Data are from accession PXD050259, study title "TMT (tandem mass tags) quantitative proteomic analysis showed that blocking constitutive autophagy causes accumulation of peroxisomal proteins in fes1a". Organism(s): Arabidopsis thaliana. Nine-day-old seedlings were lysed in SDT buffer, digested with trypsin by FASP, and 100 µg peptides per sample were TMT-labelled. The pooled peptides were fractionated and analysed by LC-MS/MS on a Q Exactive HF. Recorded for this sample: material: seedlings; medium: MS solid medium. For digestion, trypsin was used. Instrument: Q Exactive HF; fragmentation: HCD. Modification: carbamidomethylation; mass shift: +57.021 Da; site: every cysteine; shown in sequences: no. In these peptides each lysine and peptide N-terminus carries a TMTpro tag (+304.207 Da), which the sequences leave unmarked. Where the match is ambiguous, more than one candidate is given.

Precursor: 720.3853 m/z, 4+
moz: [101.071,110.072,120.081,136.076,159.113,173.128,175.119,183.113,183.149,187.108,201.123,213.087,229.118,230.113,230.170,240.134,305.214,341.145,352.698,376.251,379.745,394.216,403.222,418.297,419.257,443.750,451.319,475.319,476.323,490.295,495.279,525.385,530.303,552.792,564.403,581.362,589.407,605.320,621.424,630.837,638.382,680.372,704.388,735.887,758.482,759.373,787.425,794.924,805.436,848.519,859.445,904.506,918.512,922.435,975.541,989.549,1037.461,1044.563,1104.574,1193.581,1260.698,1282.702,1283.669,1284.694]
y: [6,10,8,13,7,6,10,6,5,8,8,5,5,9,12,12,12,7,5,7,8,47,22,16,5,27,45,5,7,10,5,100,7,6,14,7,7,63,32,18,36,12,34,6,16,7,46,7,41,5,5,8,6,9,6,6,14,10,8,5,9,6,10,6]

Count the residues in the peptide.
Peptide length = 23 residues.

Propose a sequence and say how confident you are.
GGADVTVASVETQVGVDACHGIK
Match confidence: firm

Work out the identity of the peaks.
451.32 -> y1; 564.40 -> y2; 621.42 -> y3; 758.48 -> y4; 379.75 -> y4^2; 918.51 -> y5; 989.55 -> y6; 495.28 -> y6^2; 1104.57 -> y7; 552.79 -> y7^2; 630.84 -> y9^2; 680.37 -> y10^2; 794.92 -> y12^2; 859.45 -> y13^2; 419.26 -> b2; 490.30 -> b3; 605.32 -> b4; 704.39 -> b5; 805.44 -> b6; 904.51 -> b7; 975.54 -> b8; 735.89 -> y11-17^2; 787.43 -> b6-18; 1044.56 -> b9-18; 159.11 -> internal SV-28; 173.13 -> internal VT-28; 183.11 -> internal VT-18; 187.11 -> internal SV; 201.12 -> internal VT; 229.12 -> internal VE; 230.11 -> internal TQ; 101.07 -> Q immonium; 110.07 -> H immonium; 305.21 -> tag ion

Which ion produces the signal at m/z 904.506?
At m/z 904.506: b7, corresponding to the first 7 residues (GGADVTV), charge 1+.

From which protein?
Protein DJ-1 homolog A (DJ1A, Q9FPF0), residues 31 to 53.

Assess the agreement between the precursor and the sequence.
The m/z calculates to 720.3861, so the error is -1.1 ppm.

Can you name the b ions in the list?
b2, b3, b4, b5, b6, b7 and b8.